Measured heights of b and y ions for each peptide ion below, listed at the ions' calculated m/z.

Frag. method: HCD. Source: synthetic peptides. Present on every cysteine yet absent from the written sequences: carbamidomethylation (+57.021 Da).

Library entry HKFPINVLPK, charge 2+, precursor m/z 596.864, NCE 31
147.1128 25 y1+
244.1656 100 y2+
266.1612 51 b2+
357.2496 13 y3+
413.2296 23 b3+
418.7425 14 b7++
475.2845 3 b8++
528.3342 6 y9++
570.3610 3 y5+
737.4093 3 b6+
780.4978 33 y7+
836.4777 10 b7+
927.5662 78 y8+
949.5618 36 b8+
1055.6611 12 y9+

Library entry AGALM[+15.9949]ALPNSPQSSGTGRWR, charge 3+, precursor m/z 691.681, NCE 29
129.0659 1 b2+
175.1190 1 y1+
200.1030 9 b3+
313.1870 4 b4+
361.1983 1 y2+
460.2224 5 b5+
531.2595 6 b6+
566.2863 3 y10++
609.8024 2 y11++
644.3436 4 b7+
666.8238 2 y12++
715.3502 100 y13++
771.8922 22 y14++
807.4108 43 y15++
880.9285 26 y16++
906.4540 2 y8+
937.4705 3 y17++
972.9891 7 y18++

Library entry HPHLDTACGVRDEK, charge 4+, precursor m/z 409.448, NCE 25
147.1128 74 y1+
186.5926 17 b3++
235.1190 70 b2+
243.1346 19 b4++
276.1554 84 y2+
300.6481 97 b5++
351.1719 39 b6++
372.1779 62 b3+
386.6905 27 b7++
421.8714 9 y11+++
432.2056 19 y7++
453.8789 81 b12+++
467.5577 34 y12+++
467.7242 26 y8++
485.2619 9 b4+
496.8931 10 b13+++
499.9087 97 y13+++
518.2480 93 y9++
575.7615 100 y10++
632.3035 47 y11++
700.8330 7 y12++
701.3365 17 b6+
703.3734 19 y6+
863.4040 21 y7+
934.4411 9 y8+

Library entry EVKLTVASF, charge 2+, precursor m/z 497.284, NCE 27
166.0863 100 y1+
229.1183 3 b2+
253.1183 91 y2+
324.1554 8 y3+
357.2133 2 b3+
371.2289 1 b7++
383.2289 1 y7++
414.7449 2 b8++
423.2238 3 y4+
470.2973 3 b4+
571.3450 4 b5+
670.4134 8 b6+
741.4505 15 b7+
765.4505 12 y7+
828.4825 12 b8+

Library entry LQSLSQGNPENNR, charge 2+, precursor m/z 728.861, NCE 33
175.1190 42 y1+
242.1499 89 b2+
289.1619 14 y2+
329.1819 56 b3+
403.2048 15 y3+
608.2892 9 y11++
629.3002 92 y5+
743.3431 17 y6+
800.3646 70 y7+
928.4232 41 y8+
1015.4551 90 y9+
1128.5392 23 y10+
1215.5713 100 y11+

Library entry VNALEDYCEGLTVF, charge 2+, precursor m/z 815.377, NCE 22
166.0863 34 y1+
214.1186 25 b2+
265.1547 100 y2+
285.1557 55 b3+
366.2024 33 y3+
398.2398 53 b4+
479.2864 4 y4+
527.2824 65 b5+
536.3079 11 y5+
642.3093 53 b6+
805.3727 52 b7+
825.3811 22 y7+
965.4033 18 b8+
988.4445 6 y8+
1094.4459 32 b9+
1151.4674 44 b10+
1232.5140 4 y10+
1264.5514 62 b11+
1365.5991 49 b12+

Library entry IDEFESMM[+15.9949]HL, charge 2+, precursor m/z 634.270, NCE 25
132.1019 1 y1+
229.1183 59 b2+
269.1608 10 y2+
317.6380 1 y5++
358.1609 39 b3+
382.1593 1 y6++
416.1962 11 y3+
455.6935 4 y7++
505.2293 9 b4+
520.2148 5 y8++
547.2367 13 y4+
568.7230 4 b9++
577.7283 4 y9++
634.2687 100 y5+
634.2719 100 b5+
721.3039 1 b6+
763.3113 43 y6+
852.3444 1 b7+
910.3798 38 y7+
999.3798 1 b8+
1039.4224 30 y8+
1136.4387 3 b9+
1154.4492 31 y9+

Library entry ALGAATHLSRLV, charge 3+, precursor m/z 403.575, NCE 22
118.0863 1 y1+
185.1284 9 b2+
231.1703 1 y2+
242.1499 1 b3+
313.1870 1 b4+
362.7269 3 y6++
387.2714 1 y3+
413.2507 3 y7++
448.7693 4 y8++
474.3035 3 y4+
484.2878 4 y9++
512.7985 100 y10++
569.3406 7 y11++
587.3875 3 y5+
724.4464 2 y6+
825.4941 1 y7+
896.5312 1 y8+